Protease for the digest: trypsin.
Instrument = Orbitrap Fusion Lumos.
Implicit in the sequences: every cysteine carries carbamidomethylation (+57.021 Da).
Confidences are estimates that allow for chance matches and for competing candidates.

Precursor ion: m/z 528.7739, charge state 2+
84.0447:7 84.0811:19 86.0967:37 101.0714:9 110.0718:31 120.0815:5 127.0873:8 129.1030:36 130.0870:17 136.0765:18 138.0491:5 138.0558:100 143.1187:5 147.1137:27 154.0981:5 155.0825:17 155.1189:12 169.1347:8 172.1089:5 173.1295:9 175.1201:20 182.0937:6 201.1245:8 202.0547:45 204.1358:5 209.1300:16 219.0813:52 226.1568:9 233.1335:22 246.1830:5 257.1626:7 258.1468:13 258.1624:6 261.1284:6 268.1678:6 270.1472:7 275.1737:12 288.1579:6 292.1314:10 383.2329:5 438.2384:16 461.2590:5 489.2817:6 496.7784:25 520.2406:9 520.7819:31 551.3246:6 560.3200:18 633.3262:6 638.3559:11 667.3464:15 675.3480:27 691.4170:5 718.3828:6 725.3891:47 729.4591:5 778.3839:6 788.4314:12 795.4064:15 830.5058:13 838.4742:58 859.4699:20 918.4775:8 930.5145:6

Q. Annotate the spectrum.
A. 84.0447 = immonium Q-NH3, 84.0811 = immonium K-NH3, 86.0967 = immonium L/I, 101.0714 = immonium Q, 129.1030 = y1-H2O, 130.0870 = y1-NH3, 136.0765 = immonium Y, 147.1137 = y1, 155.0825 = b2-CH4SO, 219.0813 = b2, 257.1626 = y2-H2O, 258.1468 = y2-NH3, 268.1678 = b3-CH4SO, 270.1472 = internal LSS-H2O, 275.1737 = y2, 288.1579 = internal LSS, 438.2384 = y3, 496.7784 = precursor-CH4SO++, 551.3246 = y4, 638.3559 = y5, 718.3828 = b7-CH4SO, 725.3891 = y6, 838.4742 = y7

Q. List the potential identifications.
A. AM(+15.99)LSSLYQK (prob. 99%)

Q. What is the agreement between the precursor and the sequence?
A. The expected m/z is 528.7733, making the error +1.1 ppm.

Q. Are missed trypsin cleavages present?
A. None.

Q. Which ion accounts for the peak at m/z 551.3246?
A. m/z 551.3246 is identified as y4, representing the last 4 residues (LYQK), charge 1+.

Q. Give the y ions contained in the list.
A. y1, y2, y3, y4, y5, y6 and y7.